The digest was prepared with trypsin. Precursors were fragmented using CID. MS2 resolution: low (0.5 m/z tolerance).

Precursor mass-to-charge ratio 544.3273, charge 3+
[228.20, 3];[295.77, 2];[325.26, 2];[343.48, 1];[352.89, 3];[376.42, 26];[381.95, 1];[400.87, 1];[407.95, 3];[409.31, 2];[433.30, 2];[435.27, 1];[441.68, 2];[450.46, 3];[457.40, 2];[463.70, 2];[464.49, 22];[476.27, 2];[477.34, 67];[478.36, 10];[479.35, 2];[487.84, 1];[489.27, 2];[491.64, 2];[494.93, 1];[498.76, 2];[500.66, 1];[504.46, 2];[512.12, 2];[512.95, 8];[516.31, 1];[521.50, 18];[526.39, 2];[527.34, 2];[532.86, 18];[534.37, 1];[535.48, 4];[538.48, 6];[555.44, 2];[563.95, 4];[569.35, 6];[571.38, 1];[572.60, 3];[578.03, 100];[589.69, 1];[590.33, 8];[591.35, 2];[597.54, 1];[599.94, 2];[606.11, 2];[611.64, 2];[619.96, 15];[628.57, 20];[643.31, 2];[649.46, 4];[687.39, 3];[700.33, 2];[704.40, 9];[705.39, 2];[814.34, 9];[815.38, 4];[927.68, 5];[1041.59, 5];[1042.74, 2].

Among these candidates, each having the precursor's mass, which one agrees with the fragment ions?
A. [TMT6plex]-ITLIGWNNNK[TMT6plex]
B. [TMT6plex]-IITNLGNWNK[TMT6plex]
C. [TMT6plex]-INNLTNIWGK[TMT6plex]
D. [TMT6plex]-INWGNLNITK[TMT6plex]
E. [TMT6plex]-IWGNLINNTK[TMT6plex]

Candidate D: [TMT6plex]-INWGNLNITK[TMT6plex]. Matched b and y ions per candidate: 2 for A, 2 for B, 5 for C, 15 for D and 9 for E.

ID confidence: 99%
Peak assignments: 352.89: y4^2 | 376.42: y1 | 407.95: b5^2 | 409.31: y5^2 | 457.40: b2 | 464.49: b6^2 | 477.34: y2 | 478.36: y2 13C | 521.50: b7^2 | 538.48: prec-H2O^3 | 578.03: b8^2 | 590.33: y3 | 591.35: y3 13C | 628.57: b9^2 | 687.39: y4-NH3 | 704.40: y4 | 705.39: y4 13C | 814.34: b5 | 815.38: b5 13C | 927.68: b6 | 1041.59: b7 | 1042.74: b7 13C